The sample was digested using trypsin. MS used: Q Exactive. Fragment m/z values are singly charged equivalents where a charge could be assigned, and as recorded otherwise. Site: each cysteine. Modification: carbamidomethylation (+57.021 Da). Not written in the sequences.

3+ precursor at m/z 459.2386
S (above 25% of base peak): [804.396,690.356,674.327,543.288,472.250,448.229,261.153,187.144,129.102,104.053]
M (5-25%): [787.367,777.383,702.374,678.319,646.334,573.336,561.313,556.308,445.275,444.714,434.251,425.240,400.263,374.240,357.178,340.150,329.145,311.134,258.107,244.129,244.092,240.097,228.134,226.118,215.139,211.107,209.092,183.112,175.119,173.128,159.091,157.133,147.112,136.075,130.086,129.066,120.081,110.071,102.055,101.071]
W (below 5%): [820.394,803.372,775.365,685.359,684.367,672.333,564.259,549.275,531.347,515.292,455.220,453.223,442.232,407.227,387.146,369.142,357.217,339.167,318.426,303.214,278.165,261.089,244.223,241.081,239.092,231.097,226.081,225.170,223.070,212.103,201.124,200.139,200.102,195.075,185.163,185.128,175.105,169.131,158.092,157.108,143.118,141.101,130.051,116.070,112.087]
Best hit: RISDAMEQALNK (prob. 0.99)
Mods: none
Chemical formula: C56H98N18O20S
Calculated monoisotopic mass: 1374.6925 Da
Mass error: +1.0 ppm
Matched intensity: 59%
Bonds covered: 8 of 11
Peak labels: 101.071 imm Q; 102.055 imm E; 104.053 imm M; 112.087 imm R-NH3; 129.102 y1-H2O; 130.086 y1-NH3; 147.112 y1; 157.133 int AL-CO; 173.128 int IS-CO; 183.112 int IS-H2O; 185.128 int AL; 200.102 int QA; 200.139 int LN-CO; 201.124 int IS; 228.134 int LN; 240.097 int EQ-H2O; 244.129 y2-NH3; 258.107 int EQ; 261.089 int ME; 261.153 y2; 311.134 int EQA-H2O; 329.145 int EQA; 357.217 y3-NH3; 374.240 y3; 445.275 y4; 455.220 b4-NH3; 472.250 b4; 515.292 a5; 543.288 b5; 549.275 b10-H2O^2+; 556.308 y5-NH3; 573.336 y5; 646.334 a6; 674.327 b6; 684.367 y6-H2O; 685.359 y6-NH3; 702.374 y6; 803.372 b7